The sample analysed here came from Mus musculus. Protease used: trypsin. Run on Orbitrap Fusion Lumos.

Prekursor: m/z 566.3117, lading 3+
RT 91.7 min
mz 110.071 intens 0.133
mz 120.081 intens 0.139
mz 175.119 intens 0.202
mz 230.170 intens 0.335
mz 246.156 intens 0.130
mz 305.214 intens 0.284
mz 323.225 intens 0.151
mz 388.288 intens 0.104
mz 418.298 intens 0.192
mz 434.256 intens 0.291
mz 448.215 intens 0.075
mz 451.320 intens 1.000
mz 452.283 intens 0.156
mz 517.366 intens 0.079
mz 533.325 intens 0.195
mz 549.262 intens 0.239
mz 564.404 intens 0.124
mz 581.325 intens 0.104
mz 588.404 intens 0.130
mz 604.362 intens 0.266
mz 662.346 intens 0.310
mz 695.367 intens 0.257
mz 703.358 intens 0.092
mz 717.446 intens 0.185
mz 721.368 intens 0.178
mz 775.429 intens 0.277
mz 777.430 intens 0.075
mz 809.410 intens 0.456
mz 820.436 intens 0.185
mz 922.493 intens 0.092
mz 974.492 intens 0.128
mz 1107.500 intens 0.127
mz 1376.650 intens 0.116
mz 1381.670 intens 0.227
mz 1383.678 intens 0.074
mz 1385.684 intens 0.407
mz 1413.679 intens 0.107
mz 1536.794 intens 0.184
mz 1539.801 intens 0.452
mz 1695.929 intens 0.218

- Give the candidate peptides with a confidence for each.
  [+304.2071]-EFNNLLITGTDR
How sure: 99%

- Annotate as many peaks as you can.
  * 120.081 = imm F
* 175.119 = y1
* 305.214 = intact tag
* 434.256 = b1
* 448.215 = y4
* 549.262 = y5
* 581.325 = b2
* 662.346 = y6
* 695.367 = b3
* 775.429 = y7
* 809.410 = b4
* 922.493 = b5

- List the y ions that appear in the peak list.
  y1, y4, y5, y6 and y7.